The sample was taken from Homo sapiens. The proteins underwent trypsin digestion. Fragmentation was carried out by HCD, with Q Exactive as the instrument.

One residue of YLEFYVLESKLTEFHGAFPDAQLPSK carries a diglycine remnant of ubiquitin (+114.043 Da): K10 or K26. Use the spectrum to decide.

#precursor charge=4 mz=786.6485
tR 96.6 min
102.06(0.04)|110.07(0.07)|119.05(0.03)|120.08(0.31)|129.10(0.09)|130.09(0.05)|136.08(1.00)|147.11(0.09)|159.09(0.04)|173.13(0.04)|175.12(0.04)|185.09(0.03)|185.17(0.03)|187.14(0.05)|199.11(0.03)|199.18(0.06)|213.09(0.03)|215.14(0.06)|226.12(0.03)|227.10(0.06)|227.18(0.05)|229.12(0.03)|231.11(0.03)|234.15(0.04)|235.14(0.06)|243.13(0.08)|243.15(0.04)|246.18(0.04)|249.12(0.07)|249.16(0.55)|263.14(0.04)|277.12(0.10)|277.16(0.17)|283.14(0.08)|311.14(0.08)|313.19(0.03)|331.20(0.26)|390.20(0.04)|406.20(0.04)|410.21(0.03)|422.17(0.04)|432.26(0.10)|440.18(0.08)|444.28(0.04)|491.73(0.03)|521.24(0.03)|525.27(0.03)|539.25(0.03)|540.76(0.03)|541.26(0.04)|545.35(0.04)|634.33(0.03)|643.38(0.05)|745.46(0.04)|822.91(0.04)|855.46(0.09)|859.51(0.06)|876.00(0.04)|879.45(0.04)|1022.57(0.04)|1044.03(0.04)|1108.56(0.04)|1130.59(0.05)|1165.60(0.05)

The modification resides on K10; written in full, YLEFYVLESK[GG]LTEFHGAFPDAQLPSK. y1 at 147.11, y3 at 331.20 and y8 at 855.46: consistent with K10, not with K26.

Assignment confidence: 0.99
Identified fragments:
147.11: y1
234.15: y2
331.20: y3
444.28: y4
643.38: y6
855.46: y8
1130.59: y11
634.33: y12²⁺
822.91: y15²⁺
879.45: y16²⁺
1044.03: y18²⁺
1108.56: y19²⁺
277.16: b2
406.20: b3
129.10: y1-H2O
130.09: y1-NH3
313.19: y3-H2O
249.16: a2
185.09: internal PS
187.14: internal LT-CO
213.09: internal PD
215.14: internal LT
235.14: internal YV-CO
243.13: internal LE
249.12: internal EF-CO
263.14: internal YV
277.12: internal EF
283.14: internal FY-CO
311.14: internal FY
390.20: internal LEF
410.21: internal FYV
422.17: internal EFY-H2O
440.18: internal EFY
539.25: internal EFYV
102.06: imm. E
110.07: imm. H
120.08: imm. F
136.08: imm. Y